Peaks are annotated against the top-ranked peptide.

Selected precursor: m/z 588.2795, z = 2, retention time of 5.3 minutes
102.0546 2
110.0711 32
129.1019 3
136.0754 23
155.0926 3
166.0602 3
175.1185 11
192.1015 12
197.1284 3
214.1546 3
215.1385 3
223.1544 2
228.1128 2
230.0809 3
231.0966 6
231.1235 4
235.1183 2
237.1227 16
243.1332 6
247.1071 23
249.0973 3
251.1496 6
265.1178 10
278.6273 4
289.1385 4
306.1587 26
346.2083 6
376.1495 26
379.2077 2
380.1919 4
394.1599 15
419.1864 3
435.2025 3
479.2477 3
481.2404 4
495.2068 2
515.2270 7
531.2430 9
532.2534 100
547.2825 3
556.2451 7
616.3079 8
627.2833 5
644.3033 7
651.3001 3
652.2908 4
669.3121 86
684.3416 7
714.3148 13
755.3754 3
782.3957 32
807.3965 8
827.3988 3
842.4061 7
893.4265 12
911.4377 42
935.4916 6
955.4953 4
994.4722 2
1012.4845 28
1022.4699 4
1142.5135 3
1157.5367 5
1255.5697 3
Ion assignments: 175.1185 (y1); 306.1587 (y2); 435.2025 (y3); 532.2534 (y4); 669.3121 (y5); 782.3957 (y6); 911.4377 (y7); 1012.4845 (y8); 265.1178 (b2); 394.1599 (b3); 644.3033 (b5); 515.2270 (y4-NH3); 651.3001 (y5-H2O); 652.2908 (y5-NH3); 893.4265 (y7-H2O); 994.4722 (y8-H2O); 247.1071 (b2-H2O); 376.1495 (b3-H2O); 237.1227 (a2); 616.3079 (a5); 215.1385 (int EI-CO); 223.1544 (int IH-CO); 231.0966 (int TE); 235.1183 (int HP); 243.1332 (int EI); 251.1496 (int IH); 380.1919 (int EIH); 481.2404 (int TEIH); 102.0546 (imm E); 110.0711 (imm H); 136.0754 (imm Y)
Leading candidate: YTEIHPEMR
Est. probability: 99%
Calculated mass: 1174.5441 Da
Precursor error: +0.3 ppm
Share of listed intensity explained: 79%
Backbone bonds with an ion: 8 of 8
Measured neutral mass: 1174.544 Da
Stretches of unproven order: none

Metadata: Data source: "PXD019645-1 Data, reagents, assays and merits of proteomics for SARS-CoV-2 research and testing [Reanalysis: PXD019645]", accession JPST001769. Protease: trypsin. Measurements were performed with Orbitrap Fusion Lumos as the instrument.